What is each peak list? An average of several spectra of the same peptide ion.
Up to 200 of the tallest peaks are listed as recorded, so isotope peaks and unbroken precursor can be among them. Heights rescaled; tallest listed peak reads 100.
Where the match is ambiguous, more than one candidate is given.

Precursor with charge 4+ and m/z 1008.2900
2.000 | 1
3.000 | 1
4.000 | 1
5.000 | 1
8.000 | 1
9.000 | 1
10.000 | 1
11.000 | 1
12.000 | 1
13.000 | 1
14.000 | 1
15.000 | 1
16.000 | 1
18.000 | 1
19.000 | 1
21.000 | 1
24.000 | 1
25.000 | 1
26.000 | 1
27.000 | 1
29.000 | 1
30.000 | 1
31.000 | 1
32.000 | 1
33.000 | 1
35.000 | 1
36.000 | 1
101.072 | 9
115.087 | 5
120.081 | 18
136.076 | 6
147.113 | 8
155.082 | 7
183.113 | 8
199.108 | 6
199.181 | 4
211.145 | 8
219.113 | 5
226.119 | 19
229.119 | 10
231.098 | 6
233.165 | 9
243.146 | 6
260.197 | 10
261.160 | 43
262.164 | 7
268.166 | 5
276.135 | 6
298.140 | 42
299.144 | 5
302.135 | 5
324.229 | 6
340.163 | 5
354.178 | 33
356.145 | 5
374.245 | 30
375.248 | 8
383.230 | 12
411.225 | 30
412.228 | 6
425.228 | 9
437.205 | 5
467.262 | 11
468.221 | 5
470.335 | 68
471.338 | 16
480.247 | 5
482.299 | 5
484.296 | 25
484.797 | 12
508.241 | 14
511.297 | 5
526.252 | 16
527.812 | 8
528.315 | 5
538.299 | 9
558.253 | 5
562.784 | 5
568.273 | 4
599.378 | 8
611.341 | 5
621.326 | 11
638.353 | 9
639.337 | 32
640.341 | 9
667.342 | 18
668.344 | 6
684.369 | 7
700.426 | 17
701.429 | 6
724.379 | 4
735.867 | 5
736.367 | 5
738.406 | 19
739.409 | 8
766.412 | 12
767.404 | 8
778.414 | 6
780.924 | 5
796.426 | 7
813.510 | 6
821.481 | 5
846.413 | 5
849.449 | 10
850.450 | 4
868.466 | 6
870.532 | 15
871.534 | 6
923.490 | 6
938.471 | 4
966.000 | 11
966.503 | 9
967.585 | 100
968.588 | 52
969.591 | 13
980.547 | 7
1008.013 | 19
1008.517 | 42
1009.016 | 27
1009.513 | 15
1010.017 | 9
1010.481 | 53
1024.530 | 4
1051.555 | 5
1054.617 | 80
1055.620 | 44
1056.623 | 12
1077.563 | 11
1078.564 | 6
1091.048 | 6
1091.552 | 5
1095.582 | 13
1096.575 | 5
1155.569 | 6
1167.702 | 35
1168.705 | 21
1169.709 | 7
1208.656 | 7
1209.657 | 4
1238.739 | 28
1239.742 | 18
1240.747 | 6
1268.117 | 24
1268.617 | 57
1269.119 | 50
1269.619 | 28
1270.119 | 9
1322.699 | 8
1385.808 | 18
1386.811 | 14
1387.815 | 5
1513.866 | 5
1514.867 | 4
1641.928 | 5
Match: EVPEAIVGAGTALNPQQLAEVTEAGAQFAISPGLTEPLLK
Assignment confidence: 0.99
Modifications: none
Elemental formula: C180H293N45O59
Calculated monoisotopic mass: 4029.1310 Da
Annotation: 101.072 Imm-Q, 120.081 Imm-F, 147.113 y1, 155.082 internal PG, 211.145 internal PL, 219.113 internal FA, 226.119 internal PQ, 229.119 b2, 231.098 internal TE, 260.197 y2, 268.166 internal PGL, 276.135 internal QF, 298.140 internal PEA, 299.144 internal PEA 13C, 302.135 internal TEA, 324.229 internal PLL, 340.163 internal NPQ, 354.178 internal PQQ, 411.225 internal PEAI, 412.228 internal PEAI 13C, 437.205 b4-H2O, 467.262 internal PQQL, 468.221 internal NPQQ, 470.335 y4, 471.338 y4 13C, 484.296 y9++, 484.797 y9++ 13C, 508.241 b5-H2O, 526.252 b5, 527.812 y10++, 528.315 y10++ 13C, 538.299 internal PQQLA, 599.378 y5, 611.341 a6, 621.326 b6-H2O, 639.337 b6, 640.341 b6 13C, 667.342 internal PQQLAE, 668.344 internal PQQLAE 13C, 700.426 y6, 701.429 y6 13C, 738.406 b7, 739.409 b7 13C, 813.510 y7, 870.532 y8, 871.534 y8 13C, 923.490 b10, 967.585 y9, 968.588 y9 13C, 969.591 y9 13C2, 1024.530 b11, 1054.617 y10, 1055.620 y10 13C, 1056.623 y10 13C2, 1077.563 b12-H2O, 1078.564 b12-H2O 13C, 1167.702 y11, 1168.705 y11 13C, 1169.709 y11 13C2, 1208.656 b13, 1209.657 b13 13C, 1238.739 y12, 1239.742 y12 13C, 1240.747 y12 13C2, 1322.699 b14, 1385.808 y13, 1386.811 y13 13C, 1387.815 y13 13C2, 1513.866 y14, 1514.867 y14 13C, 1641.928 y16

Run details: Source species: Escherichia coli. Fragmentation mode: HCD.